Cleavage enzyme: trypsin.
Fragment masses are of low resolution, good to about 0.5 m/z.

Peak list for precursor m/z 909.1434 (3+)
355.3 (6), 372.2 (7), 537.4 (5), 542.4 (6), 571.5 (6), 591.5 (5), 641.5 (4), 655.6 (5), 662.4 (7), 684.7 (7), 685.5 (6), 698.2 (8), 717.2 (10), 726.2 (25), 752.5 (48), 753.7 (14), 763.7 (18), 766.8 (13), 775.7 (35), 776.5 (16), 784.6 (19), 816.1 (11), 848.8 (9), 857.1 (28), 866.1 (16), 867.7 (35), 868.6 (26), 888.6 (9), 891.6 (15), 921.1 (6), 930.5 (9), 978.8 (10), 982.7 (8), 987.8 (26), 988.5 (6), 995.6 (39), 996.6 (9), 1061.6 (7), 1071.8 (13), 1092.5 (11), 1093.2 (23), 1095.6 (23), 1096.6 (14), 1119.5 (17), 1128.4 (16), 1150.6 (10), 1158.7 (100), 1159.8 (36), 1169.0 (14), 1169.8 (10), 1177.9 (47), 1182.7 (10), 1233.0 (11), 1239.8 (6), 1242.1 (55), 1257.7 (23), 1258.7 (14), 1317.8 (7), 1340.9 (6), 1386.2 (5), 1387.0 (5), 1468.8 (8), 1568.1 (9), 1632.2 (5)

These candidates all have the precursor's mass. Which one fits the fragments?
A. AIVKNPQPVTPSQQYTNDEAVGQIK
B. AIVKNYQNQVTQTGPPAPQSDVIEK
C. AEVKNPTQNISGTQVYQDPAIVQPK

Option C. How many b and y ions does each candidate match? 6 for A, 7 for B and 28 for C.

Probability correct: 0.99
Fragment annotation:
372.2	y3+ +QPK
655.6	y6+ +AIV
752.5	y7+ +P
867.7	y8+ +D
995.6	y9+ +Q
1158.7	y10+ +Y
1257.7	y11+ +V
816.1	y15++
1092.5	y20++
542.4	b5+
982.7	b9+
1095.6	b10+ +I
1182.7	b11+ +S
1340.9	b13+ +GT
1468.8	b14+ +Q
1568.1	b15+ +V
784.6	b15++
866.1	b16++ +Y
930.5	b17++ +Q
987.8	b18++ +D
1071.8	b20++ +PA
1128.4	b21++ +I
1177.9	b22++ +V
1242.1	b23++ +Q
355.3	y3-NH3+
684.7	y12-H2O++
763.7	y14-H2O++
726.2	b14-H2O++
775.7	b15-H2O++
857.1	b16-H2O++
1169.0	b22-H2O++
1233.0	b23-H2O++
996.6	y9+ M+1
1096.6	b10+ M+1
1159.8	y10+ M+1
1258.7	y11+ M+1